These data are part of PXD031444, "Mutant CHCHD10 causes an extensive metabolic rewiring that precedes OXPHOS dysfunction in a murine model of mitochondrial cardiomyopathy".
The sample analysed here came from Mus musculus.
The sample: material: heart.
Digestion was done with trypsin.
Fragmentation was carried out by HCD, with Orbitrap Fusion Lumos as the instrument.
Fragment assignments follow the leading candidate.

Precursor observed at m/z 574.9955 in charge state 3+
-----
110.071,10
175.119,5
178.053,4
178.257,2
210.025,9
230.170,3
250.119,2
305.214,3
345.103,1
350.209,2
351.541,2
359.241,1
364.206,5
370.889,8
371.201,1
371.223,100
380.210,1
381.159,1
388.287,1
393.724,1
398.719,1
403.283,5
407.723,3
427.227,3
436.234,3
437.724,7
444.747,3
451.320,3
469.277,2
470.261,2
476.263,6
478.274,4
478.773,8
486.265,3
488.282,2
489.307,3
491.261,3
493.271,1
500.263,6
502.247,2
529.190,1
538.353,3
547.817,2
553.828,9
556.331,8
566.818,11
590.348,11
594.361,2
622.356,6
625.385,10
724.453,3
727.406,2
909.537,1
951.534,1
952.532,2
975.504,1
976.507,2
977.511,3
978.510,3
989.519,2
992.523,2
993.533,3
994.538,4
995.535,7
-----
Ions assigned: y1 +K(+304.21) = 451.320; y2 +S = 538.353; y3 +S = 625.385; y4 +V = 724.453; y6 +GQ = 909.537; b3 +(+304.21)-VAD = 590.348; b4 +H = 727.406; b4^2+ = 364.206; b5^2+ +S = 407.723; b6^2+ +G = 436.234; b7^2+ +Q = 500.263; b5-H2O^2+ = 398.719; b6-H2O^2+ = 427.227; b7-H2O^2+ = 491.261; immonium H = 110.071; whole tag = 305.214
Candidates, best first:
1. (+304.21)-VADHSGQVSSK(+304.21) | very strong, 99%
Mods: a TMTpro tag on the N-terminus and a TMTpro tag on K11 | Precursor error: +5.2 ppm | Explained intensity: 21% | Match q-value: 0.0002 | Protein's organism: Mus musculus | Measured neutral mass: 1721.965 Da